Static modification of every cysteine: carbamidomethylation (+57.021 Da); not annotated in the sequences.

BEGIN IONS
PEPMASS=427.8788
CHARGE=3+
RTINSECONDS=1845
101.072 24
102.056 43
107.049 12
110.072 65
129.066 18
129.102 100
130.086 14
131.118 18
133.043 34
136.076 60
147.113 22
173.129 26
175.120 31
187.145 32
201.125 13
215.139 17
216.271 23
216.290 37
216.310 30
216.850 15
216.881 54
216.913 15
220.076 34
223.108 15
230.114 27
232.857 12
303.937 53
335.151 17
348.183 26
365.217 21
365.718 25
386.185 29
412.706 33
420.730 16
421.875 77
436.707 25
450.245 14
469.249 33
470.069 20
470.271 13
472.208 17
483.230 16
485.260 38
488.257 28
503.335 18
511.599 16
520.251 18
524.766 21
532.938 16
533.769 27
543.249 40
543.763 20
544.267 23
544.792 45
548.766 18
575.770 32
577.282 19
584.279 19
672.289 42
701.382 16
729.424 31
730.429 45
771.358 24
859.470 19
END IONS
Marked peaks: [(101.07, "a1"), (102.06, "Imm-E"), (136.08, "Imm-Y"), (175.12, "y1"), (348.18, "y5^2+"), (412.71, "y6^2+"), (421.88, "parent-18^3+"), (469.25, "y7^2+"), (524.77, "y8-18^2+"), (533.77, "y8^2+"), (577.28, "y9^2+")]
Top hit: QSELESNYRR, probability 0.99
Modified residues: none | Chemical formula: C52H84N18O20 | Monoisotopic mass: 1280.6109 Da | Source protein: Protein OS-9 (Os9, Q8K2C7) | Protein positions: 645-654 | Protein's organism: Mus musculus
Apparently also in the isolation window: CSYTVEAHCR, charge 3, m/z 428.18; its peaks: y2 335.15, y3 472.21, y4 543.25, y5 672.29, y6 771.36

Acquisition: The sample originates from Mus musculus. Proteins were digested with trypsin. How were the spectra acquired? On Q Exactive HF-X, using HCD.